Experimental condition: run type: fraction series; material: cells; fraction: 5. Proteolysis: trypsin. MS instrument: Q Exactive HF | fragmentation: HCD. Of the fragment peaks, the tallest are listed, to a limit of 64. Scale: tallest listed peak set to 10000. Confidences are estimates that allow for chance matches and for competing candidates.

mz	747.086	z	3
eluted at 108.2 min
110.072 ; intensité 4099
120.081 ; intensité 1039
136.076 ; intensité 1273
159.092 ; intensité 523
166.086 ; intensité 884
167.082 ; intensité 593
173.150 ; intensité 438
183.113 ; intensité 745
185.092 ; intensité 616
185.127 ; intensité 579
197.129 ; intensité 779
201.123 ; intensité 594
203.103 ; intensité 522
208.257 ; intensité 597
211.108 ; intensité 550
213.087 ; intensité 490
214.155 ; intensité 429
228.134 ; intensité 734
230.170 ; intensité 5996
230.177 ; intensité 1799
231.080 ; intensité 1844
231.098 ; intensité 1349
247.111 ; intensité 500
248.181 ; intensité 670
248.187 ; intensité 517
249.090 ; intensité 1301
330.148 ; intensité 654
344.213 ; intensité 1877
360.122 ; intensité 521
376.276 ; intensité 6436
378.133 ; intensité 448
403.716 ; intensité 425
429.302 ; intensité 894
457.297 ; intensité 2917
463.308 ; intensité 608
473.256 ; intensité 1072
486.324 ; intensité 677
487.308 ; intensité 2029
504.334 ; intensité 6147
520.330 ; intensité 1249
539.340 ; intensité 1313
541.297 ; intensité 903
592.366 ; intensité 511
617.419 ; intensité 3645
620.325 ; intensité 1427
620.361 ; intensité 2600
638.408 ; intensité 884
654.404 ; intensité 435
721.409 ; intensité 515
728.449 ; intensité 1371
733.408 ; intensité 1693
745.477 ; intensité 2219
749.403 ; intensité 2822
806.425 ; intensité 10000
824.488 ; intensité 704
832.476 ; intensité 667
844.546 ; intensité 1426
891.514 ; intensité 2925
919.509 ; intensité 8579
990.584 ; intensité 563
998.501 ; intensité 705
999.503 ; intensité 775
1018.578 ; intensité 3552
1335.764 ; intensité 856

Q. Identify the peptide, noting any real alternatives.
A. (tmt)-NLYEGLVM(ox)TEVQIQK(tmt) (0.99)

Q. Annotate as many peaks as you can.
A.
136.076,imm. Y
203.103,int. TE-CO
213.087,int. TE-H2O
228.134,int. VQ
230.170,cleaved tag
231.080,int. M(ox)T-H2O
231.098,int. TE
247.111,int. VM(ox)
249.090,int. M(ox)T
344.213,b1
360.122,int. M(ox)TE-H2O
376.276,y1
378.133,int. M(ox)TE
429.302,a2
457.297,b2
486.324,y2-H2O
487.308,y2-NH3
504.334,y2
592.366,a3
617.419,y3
620.361,b3
721.409,a4
728.449,y4-NH3
745.477,y4
749.403,b4
806.425,b5
844.546,y5
891.514,a6
919.509,b6
990.584,a7
1018.578,b7

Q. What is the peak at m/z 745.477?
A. The peak at m/z 745.477 is y4: the last 4 residues (QIQK), charge 1+.

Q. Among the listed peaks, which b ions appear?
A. b1, b2, b3, b4, b5, b6 and b7.